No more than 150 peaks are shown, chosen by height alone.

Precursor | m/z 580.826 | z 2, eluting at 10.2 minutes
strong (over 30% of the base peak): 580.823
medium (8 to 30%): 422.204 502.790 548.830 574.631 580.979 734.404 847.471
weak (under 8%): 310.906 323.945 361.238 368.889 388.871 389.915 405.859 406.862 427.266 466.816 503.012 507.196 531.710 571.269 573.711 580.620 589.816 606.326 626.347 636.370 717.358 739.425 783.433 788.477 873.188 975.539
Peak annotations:
422.204 y3
606.326 y5
847.471 y7
975.539 y8
427.266 b4
717.358 y6-NH3
548.830 p-CH4SO++
580.823 p++
Proposed sequence: GKQLQAIM(ox)QK
P(correct): 0.99
Calculated monoisotopic mass: 1159.6383 Da
Bond coverage: 5 of 9
Protein match: Adenylate kinase isoenzyme 1 (AK1, A0A8C4DBM1)
Protein positions: 73-82
Residues whose order the peaks leave open: G1-K2, A6-I7, M8-K10

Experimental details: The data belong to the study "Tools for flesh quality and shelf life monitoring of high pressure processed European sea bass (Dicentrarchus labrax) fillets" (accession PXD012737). Species of origin: Dicentrarchus labrax. The sample: run type: pooled QC. Proteolysis: trypsin. Instrument for these spectra: TripleTOF 5600.